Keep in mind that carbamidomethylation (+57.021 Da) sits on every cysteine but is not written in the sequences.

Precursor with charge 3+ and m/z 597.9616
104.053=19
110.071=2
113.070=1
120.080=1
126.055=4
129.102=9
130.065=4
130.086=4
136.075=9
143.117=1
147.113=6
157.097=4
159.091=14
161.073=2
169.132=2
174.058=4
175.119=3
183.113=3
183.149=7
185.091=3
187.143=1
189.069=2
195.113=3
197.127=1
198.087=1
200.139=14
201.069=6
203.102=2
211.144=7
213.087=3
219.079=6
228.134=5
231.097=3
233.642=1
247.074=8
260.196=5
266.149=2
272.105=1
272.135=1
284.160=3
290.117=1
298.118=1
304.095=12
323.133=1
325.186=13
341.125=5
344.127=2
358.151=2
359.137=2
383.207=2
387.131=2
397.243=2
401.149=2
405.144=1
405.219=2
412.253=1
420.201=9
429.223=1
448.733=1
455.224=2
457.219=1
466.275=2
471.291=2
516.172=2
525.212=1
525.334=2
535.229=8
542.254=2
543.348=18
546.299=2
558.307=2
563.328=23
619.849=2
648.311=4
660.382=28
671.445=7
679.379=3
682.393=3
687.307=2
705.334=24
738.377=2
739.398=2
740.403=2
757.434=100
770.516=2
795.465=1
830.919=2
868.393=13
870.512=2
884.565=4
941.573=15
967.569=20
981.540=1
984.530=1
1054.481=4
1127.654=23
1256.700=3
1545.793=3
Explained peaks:
147.113  y1+ +K
260.196  y2+ +I
543.348  y5+ +PSV
671.445  y6+ +K
770.516  y7+ +V
884.565  y8+ +N
941.573  y9+ +G
471.291  y9++
1127.654  y10+ +W
1256.700  y11+ +E
679.379  y12++ +T
1545.793  y14+ +GM
830.919  y15++ +D
247.074  b2+ +MD
304.095  b3+ +G
129.102  y1-H2O+
130.086  y1-NH3+
525.334  y5-H2O+
619.849  y11-H2O++
219.079  a2+
266.149  internal-PSV-H2O
272.105  internal-GMT-H2O
284.160  internal-PSV
290.117  internal-GMT
358.151  internal-WGN
397.243  internal-PSVI
405.144  internal-DGMT
412.253  internal-VKPS
457.219  internal-WGNV
104.053  imm. M
159.091  imm. W
Candidate: MDGMTEWGNVKPSVIK
Assignment confidence: 99%
PTMs: none | Elemental formula: C78H126N20O24S2 | Calculated monoisotopic mass: 1790.8695 Da | Precursor error: -3.7 ppm | Bonds covered: 13 of 15 | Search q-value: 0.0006 | Neutral mass: 1790.863 Da | Order not fixed by the main ion series: P12-V14

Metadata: The protease here was trypsin. Which instrument? Orbitrap Fusion Lumos.